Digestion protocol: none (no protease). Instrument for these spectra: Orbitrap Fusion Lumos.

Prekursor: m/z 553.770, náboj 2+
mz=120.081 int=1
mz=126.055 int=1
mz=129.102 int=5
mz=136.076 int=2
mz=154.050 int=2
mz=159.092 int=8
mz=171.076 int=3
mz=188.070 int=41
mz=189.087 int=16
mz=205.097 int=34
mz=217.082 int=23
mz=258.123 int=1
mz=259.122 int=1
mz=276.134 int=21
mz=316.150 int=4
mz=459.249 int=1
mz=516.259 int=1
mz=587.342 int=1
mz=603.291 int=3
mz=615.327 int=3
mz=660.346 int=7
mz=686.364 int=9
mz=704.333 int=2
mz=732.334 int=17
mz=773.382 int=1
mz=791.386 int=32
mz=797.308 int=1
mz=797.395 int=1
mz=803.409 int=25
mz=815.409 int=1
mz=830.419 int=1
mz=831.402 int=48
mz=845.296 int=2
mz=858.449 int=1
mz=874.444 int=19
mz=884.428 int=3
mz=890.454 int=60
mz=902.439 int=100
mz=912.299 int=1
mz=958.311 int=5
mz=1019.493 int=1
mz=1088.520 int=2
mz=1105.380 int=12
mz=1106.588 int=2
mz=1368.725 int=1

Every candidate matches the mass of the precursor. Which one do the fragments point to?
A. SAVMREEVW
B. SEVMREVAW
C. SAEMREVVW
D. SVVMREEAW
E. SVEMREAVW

The answer is B, SEVMREVAW. Per candidate, the matched b and y ions number 3 for A, 12 for B, 3 for C, 5 for D and 8 for E.

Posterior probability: 99%
Peak annotations:
immonium W 159.09
a2 189.09
y1 205.10
b2 217.08
y2-H2O 258.12
y2 276.13
b3 316.15
internal EVMR 516.26
b5 603.29
y5 660.35
b6 732.33
y6-H2O 773.38
y6 791.39
a7 803.41
b7 831.40
a8 874.44
b8-H2O 884.43
y7 890.45
b8 902.44
y8 1019.49